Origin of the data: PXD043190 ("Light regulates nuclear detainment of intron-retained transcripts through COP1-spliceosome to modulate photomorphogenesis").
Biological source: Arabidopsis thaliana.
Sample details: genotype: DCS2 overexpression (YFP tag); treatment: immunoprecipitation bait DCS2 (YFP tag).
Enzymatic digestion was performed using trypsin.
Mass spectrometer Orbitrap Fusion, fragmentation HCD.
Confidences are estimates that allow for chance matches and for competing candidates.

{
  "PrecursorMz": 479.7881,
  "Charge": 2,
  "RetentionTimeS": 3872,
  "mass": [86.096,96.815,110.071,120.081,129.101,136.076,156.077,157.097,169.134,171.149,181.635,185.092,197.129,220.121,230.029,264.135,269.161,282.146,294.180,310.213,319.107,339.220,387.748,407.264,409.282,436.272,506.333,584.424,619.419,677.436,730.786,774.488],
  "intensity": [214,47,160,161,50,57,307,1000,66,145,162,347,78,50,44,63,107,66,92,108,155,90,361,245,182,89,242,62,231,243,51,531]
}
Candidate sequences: {"SPPPVLVLH": "99%"}
Modified residues: none
Elemental formula: C46H75N11O11
Precursor error: -3.2 ppm
Matched intensity: 83%
Cleavages seen: 5 of 8
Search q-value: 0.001
Neutral mass: 957.562 Da
Peptide ends: one end was not made by the enzyme
Annotated peaks: imm. L/I (86.096); imm. H (110.071); y1 (156.077); a2 (157.097); internal PV-CO (169.134); b2 (185.092); internal PV (197.129); b3-H2O (264.135); y2 (269.161); b3 (282.146); internal PPV (294.180); internal PVL (310.213); y6++ (339.220); y7++ (387.748); internal PPVL (407.264); internal PVLV (409.282); y8++ (436.272); internal PPVLV (506.333); internal PPVLVL (619.419); y6 (677.436); y7 (774.488)